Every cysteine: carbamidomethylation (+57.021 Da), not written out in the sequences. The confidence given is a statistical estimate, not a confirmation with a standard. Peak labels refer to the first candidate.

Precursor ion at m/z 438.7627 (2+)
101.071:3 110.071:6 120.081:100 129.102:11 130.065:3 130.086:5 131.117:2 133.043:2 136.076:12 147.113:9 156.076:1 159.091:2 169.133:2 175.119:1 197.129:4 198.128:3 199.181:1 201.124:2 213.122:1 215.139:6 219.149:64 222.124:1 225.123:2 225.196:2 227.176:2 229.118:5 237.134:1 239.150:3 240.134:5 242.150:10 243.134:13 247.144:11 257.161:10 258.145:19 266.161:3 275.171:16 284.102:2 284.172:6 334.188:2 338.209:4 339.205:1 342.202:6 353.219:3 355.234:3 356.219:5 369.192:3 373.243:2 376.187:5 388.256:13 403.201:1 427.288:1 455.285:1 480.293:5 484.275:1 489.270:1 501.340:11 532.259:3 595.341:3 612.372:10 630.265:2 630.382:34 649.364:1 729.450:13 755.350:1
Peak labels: {"y1": 147.113, "y2": 275.171, "y3": 388.256, "y4": 501.340, "y5": 630.382, "y6": 729.450, "b2": 247.144, "b3": 376.187, "b4": 489.270, "y1-H2O": 129.102, "y1-NH3": 130.086, "y2-H2O": 257.161, "y2-NH3": 258.145, "y5-H2O": 612.372, "y6-H2O²⁺": 356.219, "a2": 219.149, "int(LL-CO)": 199.181, "int(VE-CO)": 201.124, "int(EL-CO)": 215.139, "int(EL-H2O)": 225.123, "int(LL)": 227.176, "int(VE)": 229.118, "int(LQ)": 242.150, "int(EL)": 243.134, "int(VEL)": 342.202, "int(LLQ)": 355.234, "int(VELL)": 455.285, "int(ELLQ)": 484.275, "Imm-Q": 101.071, "Imm-F": 120.081}
Proposed sequence: FVELLQK
P(correct): 99%
Also possible: none found
Molecular formula: C42H69N9O11; Precursor mass error: -0.9 ppm; Explained intensity: 81%; Bond coverage: 6 of 6; Protein's organism: Saccharomyces cerevisiae; Observed mass: 875.511 Da

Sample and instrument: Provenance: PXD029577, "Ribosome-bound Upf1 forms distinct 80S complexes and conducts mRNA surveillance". The sample was sourced from Saccharomyces cerevisiae. Digestion of the proteins employed trypsin.